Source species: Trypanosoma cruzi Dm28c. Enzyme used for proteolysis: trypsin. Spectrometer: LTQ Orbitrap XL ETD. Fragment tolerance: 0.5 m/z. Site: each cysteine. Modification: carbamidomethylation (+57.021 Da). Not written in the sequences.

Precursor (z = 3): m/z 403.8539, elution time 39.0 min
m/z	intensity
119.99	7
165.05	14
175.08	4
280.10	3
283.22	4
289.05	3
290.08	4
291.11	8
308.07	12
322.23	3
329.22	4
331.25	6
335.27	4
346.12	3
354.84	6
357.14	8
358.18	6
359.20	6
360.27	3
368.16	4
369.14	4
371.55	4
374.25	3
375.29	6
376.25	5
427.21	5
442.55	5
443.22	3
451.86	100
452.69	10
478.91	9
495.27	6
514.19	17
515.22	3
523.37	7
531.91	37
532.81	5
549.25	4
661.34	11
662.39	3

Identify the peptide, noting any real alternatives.
FCGALFSHDR, probability 99%

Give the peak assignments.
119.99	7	unassigned
165.05	14	unassigned
175.08	4	y1
280.10	3	a2
283.22	4	unassigned
289.05	3	unassigned
290.08	4	unassigned
291.11	8	unassigned
308.07	12	b2
322.23	3	unassigned
329.22	4	unassigned
331.25	6	y5²⁺
335.27	4	unassigned
346.12	3	unassigned
354.84	6	unassigned
357.14	8	unassigned
358.18	6	unassigned
359.20	6	unassigned
360.27	3	unassigned
368.16	4	unassigned
369.14	4	unassigned
371.55	4	unassigned
374.25	3	unassigned
375.29	6	unassigned
376.25	5	unassigned
427.21	5	y3
442.55	5	unassigned
443.22	3	unassigned
451.86	100	y8²⁺
452.69	10	unassigned
478.91	9	unassigned
495.27	6	unassigned
514.19	17	y4
515.22	3	y4 iso1
523.37	7	unassigned
531.91	37	y9²⁺
532.81	5	unassigned
549.25	4	b5
661.34	11	y5
662.39	3	y5 iso1